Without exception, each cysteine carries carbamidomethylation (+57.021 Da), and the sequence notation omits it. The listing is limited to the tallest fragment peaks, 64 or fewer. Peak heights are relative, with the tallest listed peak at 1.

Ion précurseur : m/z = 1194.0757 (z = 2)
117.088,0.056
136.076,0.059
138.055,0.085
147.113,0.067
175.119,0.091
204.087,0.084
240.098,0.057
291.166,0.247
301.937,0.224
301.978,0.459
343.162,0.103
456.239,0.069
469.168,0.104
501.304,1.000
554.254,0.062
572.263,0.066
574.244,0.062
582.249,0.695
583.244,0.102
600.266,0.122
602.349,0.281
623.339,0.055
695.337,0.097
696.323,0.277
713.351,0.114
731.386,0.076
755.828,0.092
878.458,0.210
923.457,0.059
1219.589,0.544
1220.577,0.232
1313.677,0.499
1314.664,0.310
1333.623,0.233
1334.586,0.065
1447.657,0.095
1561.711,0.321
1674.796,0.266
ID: EQDNLLLNNNPDEFETPLGSK
Estimated probability: 0.99
PTMs: none | Mass error: +3.3 ppm
Fragment assignments: y1 at 147.113; y3 at 291.166; y5 at 501.304; y6 at 602.349; y7 at 731.386; y8 at 878.458; y11 at 1219.589; y12 at 1333.623; y13 at 1447.657; y14 at 1561.711; y15 at 1674.796; b5 at 600.266; b6 at 713.351; b2-H2O at 240.098; b4-H2O at 469.168; b5-H2O at 582.249; b5-NH3 at 583.244; b6-H2O at 695.337; b6-NH3 at 696.323; b8-NH3 at 923.457; a5 at 572.263; internal-DNL at 343.162

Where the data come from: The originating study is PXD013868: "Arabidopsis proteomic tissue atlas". Species: Arabidopsis thaliana. Conditions of this sample: strain: Columbia-0; genotype: wild type. The protein sample was treated with trypsin for digestion. For these measurements the instrument was Q Exactive HF and fragmentation was done by HCD.